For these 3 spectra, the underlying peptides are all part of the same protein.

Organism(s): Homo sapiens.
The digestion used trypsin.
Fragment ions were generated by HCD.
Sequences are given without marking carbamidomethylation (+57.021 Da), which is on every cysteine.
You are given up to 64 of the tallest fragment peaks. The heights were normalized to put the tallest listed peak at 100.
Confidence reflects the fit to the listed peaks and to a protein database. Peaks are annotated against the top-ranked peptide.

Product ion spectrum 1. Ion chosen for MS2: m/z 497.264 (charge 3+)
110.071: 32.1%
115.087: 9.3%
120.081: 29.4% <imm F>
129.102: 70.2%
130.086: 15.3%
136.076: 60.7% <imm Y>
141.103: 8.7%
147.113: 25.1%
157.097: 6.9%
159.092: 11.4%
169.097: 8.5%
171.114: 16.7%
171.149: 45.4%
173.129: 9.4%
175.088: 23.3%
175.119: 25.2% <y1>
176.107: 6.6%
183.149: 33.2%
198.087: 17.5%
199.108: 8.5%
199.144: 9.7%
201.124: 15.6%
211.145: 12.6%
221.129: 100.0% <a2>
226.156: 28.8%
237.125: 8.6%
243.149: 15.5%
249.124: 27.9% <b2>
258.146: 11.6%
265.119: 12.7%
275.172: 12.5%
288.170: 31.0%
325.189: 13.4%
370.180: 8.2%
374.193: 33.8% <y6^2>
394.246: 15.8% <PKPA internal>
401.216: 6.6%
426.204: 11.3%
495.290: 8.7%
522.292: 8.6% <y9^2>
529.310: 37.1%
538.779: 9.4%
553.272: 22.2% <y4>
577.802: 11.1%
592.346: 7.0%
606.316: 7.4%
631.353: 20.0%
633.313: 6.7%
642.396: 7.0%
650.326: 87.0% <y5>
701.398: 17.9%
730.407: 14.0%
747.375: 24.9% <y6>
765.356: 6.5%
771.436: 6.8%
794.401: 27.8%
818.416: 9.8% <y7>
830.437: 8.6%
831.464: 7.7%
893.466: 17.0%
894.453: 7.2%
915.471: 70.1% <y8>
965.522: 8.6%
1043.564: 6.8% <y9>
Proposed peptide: TFTPKPAPPSYQR (confidence 0.99)

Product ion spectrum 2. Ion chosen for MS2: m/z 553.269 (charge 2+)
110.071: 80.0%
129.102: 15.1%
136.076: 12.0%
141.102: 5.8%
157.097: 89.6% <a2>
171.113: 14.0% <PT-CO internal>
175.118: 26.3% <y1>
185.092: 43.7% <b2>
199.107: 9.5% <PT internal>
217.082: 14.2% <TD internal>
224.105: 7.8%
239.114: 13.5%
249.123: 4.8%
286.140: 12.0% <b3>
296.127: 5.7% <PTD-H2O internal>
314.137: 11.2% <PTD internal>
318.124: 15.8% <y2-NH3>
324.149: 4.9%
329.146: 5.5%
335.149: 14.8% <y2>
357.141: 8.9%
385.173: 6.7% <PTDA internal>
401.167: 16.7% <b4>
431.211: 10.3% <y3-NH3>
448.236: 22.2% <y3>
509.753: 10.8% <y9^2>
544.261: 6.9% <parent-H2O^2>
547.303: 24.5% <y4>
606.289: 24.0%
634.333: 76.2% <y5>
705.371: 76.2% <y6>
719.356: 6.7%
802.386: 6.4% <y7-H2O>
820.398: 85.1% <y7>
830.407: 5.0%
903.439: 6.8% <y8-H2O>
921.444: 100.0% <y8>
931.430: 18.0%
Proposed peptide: SPTDASVICR (confidence 0.99)

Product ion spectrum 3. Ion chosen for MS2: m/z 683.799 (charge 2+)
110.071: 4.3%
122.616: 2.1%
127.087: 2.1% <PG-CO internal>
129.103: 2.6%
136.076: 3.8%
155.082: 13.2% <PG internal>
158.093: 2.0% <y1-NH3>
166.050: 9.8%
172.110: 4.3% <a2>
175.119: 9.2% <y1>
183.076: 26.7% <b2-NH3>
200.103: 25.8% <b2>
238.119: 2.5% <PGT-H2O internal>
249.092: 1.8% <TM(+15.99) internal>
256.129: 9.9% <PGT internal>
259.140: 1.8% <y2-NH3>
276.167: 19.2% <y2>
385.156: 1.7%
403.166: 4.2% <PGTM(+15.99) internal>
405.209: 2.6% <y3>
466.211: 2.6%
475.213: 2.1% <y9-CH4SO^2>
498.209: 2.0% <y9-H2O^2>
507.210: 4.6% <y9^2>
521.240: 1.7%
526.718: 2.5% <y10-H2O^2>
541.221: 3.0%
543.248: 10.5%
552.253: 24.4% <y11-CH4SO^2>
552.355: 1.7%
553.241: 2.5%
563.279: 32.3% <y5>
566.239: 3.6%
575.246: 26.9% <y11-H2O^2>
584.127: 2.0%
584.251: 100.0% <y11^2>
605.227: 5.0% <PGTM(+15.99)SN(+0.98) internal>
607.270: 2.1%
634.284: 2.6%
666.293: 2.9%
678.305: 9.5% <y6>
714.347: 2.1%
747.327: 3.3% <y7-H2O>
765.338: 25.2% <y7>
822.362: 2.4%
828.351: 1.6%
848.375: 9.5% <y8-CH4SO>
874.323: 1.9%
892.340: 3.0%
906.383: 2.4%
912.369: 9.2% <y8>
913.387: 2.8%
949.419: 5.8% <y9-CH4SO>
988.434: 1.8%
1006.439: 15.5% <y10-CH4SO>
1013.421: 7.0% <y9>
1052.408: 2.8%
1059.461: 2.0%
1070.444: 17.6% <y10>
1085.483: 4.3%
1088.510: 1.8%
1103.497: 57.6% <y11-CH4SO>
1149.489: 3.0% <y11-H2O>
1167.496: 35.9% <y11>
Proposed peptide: AQPGTM(+15.99)SN(+0.98)GTETR (confidence 0.99)

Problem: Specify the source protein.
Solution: Sushi domain-containing protein 2 (SUSD2, Q9UGT4).

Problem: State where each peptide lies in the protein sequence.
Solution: SPTDASVICR (87-96), TFTPKPAPPSYQR (231-243), AQPGTMSNGTETR (487-499).

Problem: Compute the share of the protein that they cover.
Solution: Coverage = 36/822 residues = 4%.